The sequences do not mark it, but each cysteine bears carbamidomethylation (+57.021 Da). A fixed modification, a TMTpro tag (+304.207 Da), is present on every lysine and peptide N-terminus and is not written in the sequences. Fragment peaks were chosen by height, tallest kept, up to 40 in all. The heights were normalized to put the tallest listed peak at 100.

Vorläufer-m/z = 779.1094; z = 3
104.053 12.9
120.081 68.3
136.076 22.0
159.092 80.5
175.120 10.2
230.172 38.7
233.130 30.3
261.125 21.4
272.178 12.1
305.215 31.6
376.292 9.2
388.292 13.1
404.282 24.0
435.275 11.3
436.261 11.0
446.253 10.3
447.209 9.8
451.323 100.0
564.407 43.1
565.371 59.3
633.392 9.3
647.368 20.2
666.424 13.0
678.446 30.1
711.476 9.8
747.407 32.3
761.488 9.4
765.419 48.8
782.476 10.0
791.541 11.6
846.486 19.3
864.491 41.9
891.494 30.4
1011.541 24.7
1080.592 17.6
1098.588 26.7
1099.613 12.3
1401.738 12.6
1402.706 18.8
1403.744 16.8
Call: MELSVFSPYWLINK - confident, 99%
Mods: only the fixed ones
Precursor mass error: +5.2 ppm
Share of listed intensity explained: 68%
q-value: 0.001
From protein: Intermembrane lipid transfer protein VPS13C (Vps13c, Q8BX70)
Protein's organism: Mus musculus
Order taken from the database: E2-S4, P8-W10
Marked peaks: y1+ = 451.32, y2+ = 565.37, y3+ = 678.45, y4+ = 791.54, b1+ = 436.26, b4+ = 765.42, b5+ = 864.49, b6+ = 1011.54, b7+ = 1098.59, b4-H2O+ = 747.41, b5-H2O+ = 846.49, b7-H2O+ = 1080.59, int(PY-CO) = 233.13, int(PY) = 261.13, int(PYW) = 447.21, imm M = 104.05, imm F = 120.08, imm Y = 136.08, imm W = 159.09, tag ion = 305.22

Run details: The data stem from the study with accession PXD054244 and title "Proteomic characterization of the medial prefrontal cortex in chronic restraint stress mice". Species of origin: Mus musculus. The sample: material: medial prefrontal cortex. Proteolysis: trypsin. Analysis was carried out on Orbitrap Fusion Lumos.